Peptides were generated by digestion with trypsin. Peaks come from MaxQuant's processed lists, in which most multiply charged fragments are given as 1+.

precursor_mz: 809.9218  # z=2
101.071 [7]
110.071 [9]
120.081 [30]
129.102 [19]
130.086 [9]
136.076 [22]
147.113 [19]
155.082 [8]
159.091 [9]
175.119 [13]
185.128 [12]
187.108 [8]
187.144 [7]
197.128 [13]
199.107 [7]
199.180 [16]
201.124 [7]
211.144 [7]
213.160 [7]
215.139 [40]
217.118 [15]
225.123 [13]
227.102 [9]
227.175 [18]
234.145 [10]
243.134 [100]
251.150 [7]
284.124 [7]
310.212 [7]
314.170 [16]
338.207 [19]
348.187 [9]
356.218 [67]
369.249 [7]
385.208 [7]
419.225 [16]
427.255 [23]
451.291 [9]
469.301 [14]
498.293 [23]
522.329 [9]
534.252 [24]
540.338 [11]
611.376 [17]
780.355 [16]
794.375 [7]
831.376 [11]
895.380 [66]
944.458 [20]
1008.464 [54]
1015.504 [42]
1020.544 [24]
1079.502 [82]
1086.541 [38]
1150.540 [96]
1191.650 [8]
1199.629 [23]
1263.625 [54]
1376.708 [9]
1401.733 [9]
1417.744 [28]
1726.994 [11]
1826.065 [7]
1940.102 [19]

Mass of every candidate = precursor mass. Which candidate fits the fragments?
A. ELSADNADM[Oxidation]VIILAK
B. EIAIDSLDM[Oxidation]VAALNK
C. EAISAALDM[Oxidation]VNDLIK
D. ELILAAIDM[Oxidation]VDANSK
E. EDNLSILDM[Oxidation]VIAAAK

ELILAAIDM[Oxidation]VDANSK, labeled D. Matched b and y fragment ions: 3 for A, 5 for B, 2 for C, 17 for D and 1 for E.

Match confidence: 0.99
Explained peaks:
  147.113 y1
  234.145 y2
  348.187 y3
  419.225 y4
  534.252 y5
  780.355 y7
  895.380 y8
  1008.464 y9
  1079.502 y10
  1150.540 y11
  1263.625 y12
  1376.708 y13
  243.134 b2
  356.218 b3
  469.301 b4
  540.338 b5
  611.376 b6
  129.102 y1-H2O
  130.086 y1-NH3
  217.118 y2-NH3
  1015.504 y10-CH4SO
  1086.541 y11-CH4SO
  1199.629 y12-CH4SO
  225.123 b2-H2O
  338.207 b3-H2O
  451.291 b4-H2O
  522.329 b5-H2O
  215.139 a2
  185.128 LA internal
  199.180 LI-CO internal
  227.175 LI internal
  369.249 ILAA internal